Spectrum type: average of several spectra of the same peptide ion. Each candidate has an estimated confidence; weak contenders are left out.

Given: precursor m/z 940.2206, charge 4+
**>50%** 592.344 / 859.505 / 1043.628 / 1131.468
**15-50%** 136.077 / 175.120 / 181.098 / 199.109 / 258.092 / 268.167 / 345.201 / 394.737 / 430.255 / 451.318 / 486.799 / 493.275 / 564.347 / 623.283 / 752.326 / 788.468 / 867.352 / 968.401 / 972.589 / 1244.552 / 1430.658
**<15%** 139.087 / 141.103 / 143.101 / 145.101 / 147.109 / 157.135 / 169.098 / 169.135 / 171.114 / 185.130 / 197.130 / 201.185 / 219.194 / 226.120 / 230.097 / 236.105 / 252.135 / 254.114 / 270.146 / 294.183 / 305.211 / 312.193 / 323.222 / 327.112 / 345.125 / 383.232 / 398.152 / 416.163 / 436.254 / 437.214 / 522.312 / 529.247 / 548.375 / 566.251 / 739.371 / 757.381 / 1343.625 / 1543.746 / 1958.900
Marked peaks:
136.08 → imm. Y
141.10 → int(AP-CO)
157.14 → int(AI-CO)
169.10 → int(AP)
169.14 → int(VP-CO)
171.11 → int(VA)
175.12 → y1+
181.10 → int(PT-H2O)
185.13 → int(AI)
197.13 → int(VP)
199.11 → int(PT)
230.10 → int(PC[+57.0215]-CO)
252.14 → int(APT-H2O)
258.09 → int(PC[+57.0215])
268.17 → int(PVA)
270.15 → int(APT)
294.18 → int(PTI-H2O)
305.21 → tag ion
312.19 → int(PTI)
327.11 → int(PC[+57.0215]S-H2O)
345.13 → int(PC[+57.0215]S)
383.23 → int(IAPT)
416.16 → int(APC[+57.0215]S)
436.25 → b1+
437.21 → y3+
493.28 → b2+
529.25 → int(PC[+57.0215]SAL)
564.35 → a3+
566.25 → y4+
592.34 → b3+
623.28 → y5+
752.33 → y6+
788.47 → b5+
859.51 → b6+
867.35 → y7+
968.40 → y8+
972.59 → b7+
1043.63 → b8+
1131.47 → y9+
1244.55 → y10+
1343.63 → y11+
1430.66 → y12+
1543.75 → y13+
1958.90 → y17+
Top hit: [+304.2054]-MGVPVAIAPTIASTDAPC[+57.0215]SALSVIYTDEGEFDR
Assignment confidence: secure, 99%
Chemical formula: C157[13C]7H261N40[15N]O55S2; Calculated mass: 3756.8533 Da; Matched intensity: 80%; Bonds covered: 20 of 32; From protein: Glycerol dehydrogenase (gldA, P0A9S5); Order not shown by the fragments: P4-V5, P9-A16, P17-A20, F31-D32

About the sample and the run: This one is from Escherichia coli. Which fragmentation method? HCD.